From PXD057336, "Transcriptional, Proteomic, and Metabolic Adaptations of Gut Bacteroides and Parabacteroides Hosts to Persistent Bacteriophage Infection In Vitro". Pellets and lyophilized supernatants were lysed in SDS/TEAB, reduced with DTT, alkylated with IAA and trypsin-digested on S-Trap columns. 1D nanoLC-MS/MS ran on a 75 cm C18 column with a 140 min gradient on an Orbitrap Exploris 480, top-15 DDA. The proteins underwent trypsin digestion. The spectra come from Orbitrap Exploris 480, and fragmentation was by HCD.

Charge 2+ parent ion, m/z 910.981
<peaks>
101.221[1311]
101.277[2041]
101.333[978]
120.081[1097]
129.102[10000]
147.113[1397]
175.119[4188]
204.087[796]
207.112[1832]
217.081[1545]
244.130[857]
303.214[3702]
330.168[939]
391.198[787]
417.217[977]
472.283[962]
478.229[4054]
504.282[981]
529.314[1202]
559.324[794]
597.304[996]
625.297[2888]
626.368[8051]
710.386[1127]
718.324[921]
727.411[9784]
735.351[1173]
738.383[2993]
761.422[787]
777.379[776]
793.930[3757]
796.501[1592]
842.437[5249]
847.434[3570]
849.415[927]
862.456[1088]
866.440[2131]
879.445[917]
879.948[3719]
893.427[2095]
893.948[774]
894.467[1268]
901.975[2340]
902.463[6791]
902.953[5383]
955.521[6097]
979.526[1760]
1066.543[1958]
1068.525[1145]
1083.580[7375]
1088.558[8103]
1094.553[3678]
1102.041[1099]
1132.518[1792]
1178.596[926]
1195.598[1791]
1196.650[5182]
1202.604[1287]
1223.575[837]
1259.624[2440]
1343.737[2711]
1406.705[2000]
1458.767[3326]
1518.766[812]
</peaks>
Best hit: SFKDFLQLDTPPEKR, 0.99
Calculated mass: 1819.9468 Da
Cleavages seen: 12 of 14
From protein: DNA-directed RNA polymerase subunit beta (rpoB, A0A4Q5HJ40)
Location: 31-45
Organism: Bacteroides intestinalis
Marked peaks: immonium F at 120.08; y1 at 175.12; a2 at 207.11; int DT at 217.08; int KD at 244.13; y2 at 303.21; int LDT at 330.17; int FKD at 391.20; b4 at 478.23; int KDFL at 504.28; y4 at 529.31; a5 at 597.30; b5 at 625.30; y5 at 626.37; y6-NH3 at 710.39; y6 at 727.41; b6 at 738.38; y13++ at 793.93; y7 at 842.44; b7-NH3 at 849.42; b7 at 866.44; precursor-H2O++ at 901.98; precursor-NH3++ at 902.46; y8 at 955.52; b8 at 979.53; y9-NH3 at 1066.54; y9 at 1083.58; b9 at 1094.55; b10 at 1195.60; y11 at 1343.74; y12 at 1458.77
Likely interfering peptide: IGVM(ox)FGNPETTTGGNALK, charge 2, m/z 911.95; its peaks: y1 at 147.11; b4 at 417.22; y6 at 559.32; b7 at 735.35; y11 at 1088.56; y12 at 1202.60; y13 at 1259.62